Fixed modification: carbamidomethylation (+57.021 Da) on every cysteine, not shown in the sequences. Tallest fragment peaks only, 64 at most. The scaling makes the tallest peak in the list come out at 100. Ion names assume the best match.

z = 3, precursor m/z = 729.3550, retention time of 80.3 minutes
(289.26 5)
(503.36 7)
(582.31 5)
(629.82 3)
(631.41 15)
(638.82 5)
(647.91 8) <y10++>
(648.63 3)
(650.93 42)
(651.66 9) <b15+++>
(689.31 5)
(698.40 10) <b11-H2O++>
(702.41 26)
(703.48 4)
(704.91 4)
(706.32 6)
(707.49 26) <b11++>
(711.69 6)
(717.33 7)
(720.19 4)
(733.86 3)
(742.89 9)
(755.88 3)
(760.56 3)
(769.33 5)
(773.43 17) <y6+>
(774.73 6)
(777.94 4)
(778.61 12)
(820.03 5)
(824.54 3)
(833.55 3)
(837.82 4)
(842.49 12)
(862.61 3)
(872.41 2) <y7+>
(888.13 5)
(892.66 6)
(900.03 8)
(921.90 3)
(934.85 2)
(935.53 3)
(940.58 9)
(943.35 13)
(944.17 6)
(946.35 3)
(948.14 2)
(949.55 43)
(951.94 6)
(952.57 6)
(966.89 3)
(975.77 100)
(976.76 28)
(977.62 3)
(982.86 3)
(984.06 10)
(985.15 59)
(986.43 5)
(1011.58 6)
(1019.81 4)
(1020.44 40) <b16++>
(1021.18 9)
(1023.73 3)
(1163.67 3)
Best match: LFENEKMFFKVFNM(ox)MSK
Match confidence: tentative, 55%
Runners-up: LFENEKMFFKVFNMM(ox)SK (speculative, 30%)
Same sequence; the site is what is uncertain.
Protein: Target of rapamycin complex 2 subunit TSC11 (TSC11, P40061); Taxon: Saccharomyces cerevisiae; Precursor neutral mass: 2185.043 Da

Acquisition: Derived from Saccharomyces cerevisiae. The digestion used trypsin. Mass spectrometer used: LTQ Orbitrap. Fragment m/z values are accurate only to about 0.5.